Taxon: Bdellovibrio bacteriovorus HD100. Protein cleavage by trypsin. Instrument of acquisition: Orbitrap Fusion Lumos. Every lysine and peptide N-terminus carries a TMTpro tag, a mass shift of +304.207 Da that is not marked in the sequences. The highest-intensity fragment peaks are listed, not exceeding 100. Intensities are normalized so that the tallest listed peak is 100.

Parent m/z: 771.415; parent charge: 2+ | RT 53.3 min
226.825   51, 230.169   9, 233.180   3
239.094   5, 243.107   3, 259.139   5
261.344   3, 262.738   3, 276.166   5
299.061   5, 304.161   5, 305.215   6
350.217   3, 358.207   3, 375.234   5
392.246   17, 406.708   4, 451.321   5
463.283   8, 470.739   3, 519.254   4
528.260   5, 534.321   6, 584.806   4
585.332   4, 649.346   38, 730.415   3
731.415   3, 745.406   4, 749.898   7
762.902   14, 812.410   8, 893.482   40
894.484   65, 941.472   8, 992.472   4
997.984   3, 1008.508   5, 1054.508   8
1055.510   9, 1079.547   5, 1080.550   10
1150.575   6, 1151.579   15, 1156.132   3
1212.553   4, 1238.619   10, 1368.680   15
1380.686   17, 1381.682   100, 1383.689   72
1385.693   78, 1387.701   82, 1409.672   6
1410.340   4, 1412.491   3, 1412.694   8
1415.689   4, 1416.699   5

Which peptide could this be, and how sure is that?
1) SAADYQNLVTR (0.99)

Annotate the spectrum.
y2-NH3 at 259.14 | y2 at 276.17 | intact tag at 305.22 | y3-NH3 at 358.21 | y3 at 375.23 | b1 at 392.25 | b2 at 463.28 | int YQNL at 519.25 | b3 at 534.32 | y5-NH3 at 585.33 | b4 at 649.35 | y6 at 730.42 | p-NH3(2+) at 762.90 | b5 at 812.41 | y7 at 893.48 | y8 at 1008.51 | b7 at 1054.51 | b7 iso1 at 1055.51 | y9 at 1079.55 | y10 at 1150.58